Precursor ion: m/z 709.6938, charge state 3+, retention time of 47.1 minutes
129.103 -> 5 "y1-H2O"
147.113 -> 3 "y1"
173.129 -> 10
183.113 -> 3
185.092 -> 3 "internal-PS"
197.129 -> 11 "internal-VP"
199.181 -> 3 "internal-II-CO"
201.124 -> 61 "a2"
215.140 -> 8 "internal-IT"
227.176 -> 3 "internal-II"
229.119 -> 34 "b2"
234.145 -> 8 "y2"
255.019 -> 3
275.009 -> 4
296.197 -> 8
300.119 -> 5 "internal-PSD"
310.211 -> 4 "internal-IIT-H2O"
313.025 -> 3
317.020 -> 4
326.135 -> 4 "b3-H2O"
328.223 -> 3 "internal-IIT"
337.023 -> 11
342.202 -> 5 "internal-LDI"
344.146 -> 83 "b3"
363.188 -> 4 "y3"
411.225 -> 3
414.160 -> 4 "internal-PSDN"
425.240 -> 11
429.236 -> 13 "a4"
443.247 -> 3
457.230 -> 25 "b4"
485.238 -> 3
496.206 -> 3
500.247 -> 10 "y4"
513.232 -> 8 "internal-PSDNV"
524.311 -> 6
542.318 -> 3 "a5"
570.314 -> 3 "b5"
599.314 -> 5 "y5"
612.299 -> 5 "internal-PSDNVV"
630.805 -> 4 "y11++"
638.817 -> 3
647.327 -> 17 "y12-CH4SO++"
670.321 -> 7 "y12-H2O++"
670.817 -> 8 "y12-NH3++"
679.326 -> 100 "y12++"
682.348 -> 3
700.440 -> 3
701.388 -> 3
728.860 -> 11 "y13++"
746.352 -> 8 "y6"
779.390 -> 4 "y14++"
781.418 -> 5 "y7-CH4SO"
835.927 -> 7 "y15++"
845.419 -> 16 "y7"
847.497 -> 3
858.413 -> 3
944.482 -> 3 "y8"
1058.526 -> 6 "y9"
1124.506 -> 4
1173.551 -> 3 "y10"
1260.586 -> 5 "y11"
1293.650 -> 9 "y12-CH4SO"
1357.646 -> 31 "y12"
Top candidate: DLDIITVPSDNVVM[+15.9949]VHESK [near certain, 99%]
Modifications: oxidation on M14
Molecular formula: C91H151N23O33S
Calculated mass: 2126.0565 Da
Precursor error: +1.4 ppm
Bond coverage: 17 of 18
Protein's organism: Homo sapiens
Precursor neutral mass: 2126.060 Da
Residues the ladder does not order: D1-L2

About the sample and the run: The sample under study is from Homo sapiens. Peptides were produced with trypsin as the protease. Fragmentation used: HCD.